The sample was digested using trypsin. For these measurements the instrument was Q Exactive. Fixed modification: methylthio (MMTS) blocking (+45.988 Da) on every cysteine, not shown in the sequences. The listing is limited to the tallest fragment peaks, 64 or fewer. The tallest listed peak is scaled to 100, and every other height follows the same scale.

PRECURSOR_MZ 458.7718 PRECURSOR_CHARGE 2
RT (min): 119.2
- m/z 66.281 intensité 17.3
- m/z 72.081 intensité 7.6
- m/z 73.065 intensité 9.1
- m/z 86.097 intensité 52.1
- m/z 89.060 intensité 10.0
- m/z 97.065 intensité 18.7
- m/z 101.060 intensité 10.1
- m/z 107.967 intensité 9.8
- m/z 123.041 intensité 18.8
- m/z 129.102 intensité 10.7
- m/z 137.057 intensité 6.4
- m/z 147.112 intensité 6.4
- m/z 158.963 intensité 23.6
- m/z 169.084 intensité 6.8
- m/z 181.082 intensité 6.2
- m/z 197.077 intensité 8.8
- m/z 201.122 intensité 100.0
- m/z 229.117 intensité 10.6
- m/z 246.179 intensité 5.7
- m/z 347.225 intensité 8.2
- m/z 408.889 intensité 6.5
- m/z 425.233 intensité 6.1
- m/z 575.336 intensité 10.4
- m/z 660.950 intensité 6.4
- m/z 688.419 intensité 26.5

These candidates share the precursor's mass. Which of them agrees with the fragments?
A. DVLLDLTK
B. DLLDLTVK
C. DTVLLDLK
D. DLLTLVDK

DLLDLTVK, option B.

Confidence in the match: 95%
Peak labels: 147.112 -> y1, 246.179 -> y2, 347.225 -> y3, 575.336 -> y5, 688.419 -> y6, 229.117 -> b2, 129.102 -> y1-H2O, 201.122 -> a2, 72.081 -> Imm-V, 86.097 -> Imm-L/I